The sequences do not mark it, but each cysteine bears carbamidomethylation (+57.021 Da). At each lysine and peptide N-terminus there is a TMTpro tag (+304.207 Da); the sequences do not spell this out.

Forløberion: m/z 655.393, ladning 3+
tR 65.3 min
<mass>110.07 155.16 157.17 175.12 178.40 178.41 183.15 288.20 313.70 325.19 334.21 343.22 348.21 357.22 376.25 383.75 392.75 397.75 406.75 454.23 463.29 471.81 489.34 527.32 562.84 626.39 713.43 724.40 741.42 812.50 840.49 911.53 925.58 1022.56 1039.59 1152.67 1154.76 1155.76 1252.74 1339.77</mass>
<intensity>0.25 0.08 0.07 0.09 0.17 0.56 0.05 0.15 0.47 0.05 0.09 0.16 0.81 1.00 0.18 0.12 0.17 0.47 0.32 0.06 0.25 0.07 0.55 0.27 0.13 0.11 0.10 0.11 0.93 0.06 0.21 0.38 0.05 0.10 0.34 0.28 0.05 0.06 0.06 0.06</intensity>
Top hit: ALHSVLQAVPLNELR (0.99)
Explained intensity: 82% | Cleavages seen: 11 of 14 | Taxon: Homo sapiens | Stretches of unproven order: P10-E13
Annotation:
b(4)(2+) 357.22
y(6) 741.42
b(4)-H2O(2+) 348.21
b(2) 489.34
b(3)(2+) 313.70
b(5)-H2O(2+) 397.75
y(8) 911.53
y(9) 1039.59
b(5)(2+) 406.75
y(10) 1152.67
b(7)(2+) 527.32
b(6)(2+) 463.29
immonium H 110.07
y(7) 840.49
b(1) 376.25
y(2) 288.20
b(8)(2+) 562.84
y(6)-NH3 724.40
b(3) 626.39
y(9)-NH3 1022.56
b(4) 713.43
y(1) 175.12
int PLNE 454.23
b(5) 812.50
int PLN 325.19
b(6) 925.58

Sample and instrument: Taxon: Homo sapiens. Proteins were subjected to digestion with trypsin. Note that the data were acquired on Orbitrap Fusion Lumos with HCD fragmentation.